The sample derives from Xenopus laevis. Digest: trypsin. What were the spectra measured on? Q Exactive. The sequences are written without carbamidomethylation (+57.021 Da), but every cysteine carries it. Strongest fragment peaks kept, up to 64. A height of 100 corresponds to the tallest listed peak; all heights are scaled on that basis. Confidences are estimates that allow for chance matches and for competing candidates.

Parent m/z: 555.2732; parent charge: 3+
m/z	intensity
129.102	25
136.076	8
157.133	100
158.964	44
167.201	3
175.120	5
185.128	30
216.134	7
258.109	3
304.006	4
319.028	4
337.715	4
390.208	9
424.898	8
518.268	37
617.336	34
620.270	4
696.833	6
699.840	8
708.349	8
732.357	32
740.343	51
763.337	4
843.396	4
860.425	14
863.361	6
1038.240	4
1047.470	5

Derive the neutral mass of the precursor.
1662.798 Da, from (m/z − 1.00728) × 3.

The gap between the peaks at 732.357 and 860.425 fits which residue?
Gap: 128.068 | Match: glutamine (Q) | Residue mass: 128.059

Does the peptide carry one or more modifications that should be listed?
Yes. Reportable: oxidation on M7.

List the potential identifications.
ALSKQEM(ox)QDVQNTR
Confidence: secure

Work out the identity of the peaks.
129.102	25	n/a
136.076	8	n/a
157.133	100	a2+
158.964	44	n/a
167.201	3	n/a
175.120	5	y1+
185.128	30	b2+
216.134	7	internal SK
258.109	3	internal QE
304.006	4	n/a
319.028	4	n/a
337.715	4	n/a
390.208	9	y3+
424.898	8	n/a
518.268	37	y4+
617.336	34	y5+
620.270	4	n/a
696.833	6	y11++
699.840	8	n/a
708.349	8	y12-CH4SO++
732.357	32	y6+
740.343	51	y12++
763.337	4	n/a
843.396	4	y7-NH3+
860.425	14	y7+
863.361	6	n/a
1038.240	4	n/a
1047.470	5	b9+

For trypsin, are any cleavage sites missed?
After K4; 1 in total.

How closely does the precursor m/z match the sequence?
-1.1 ppm, based on a calculated m/z of 555.2738.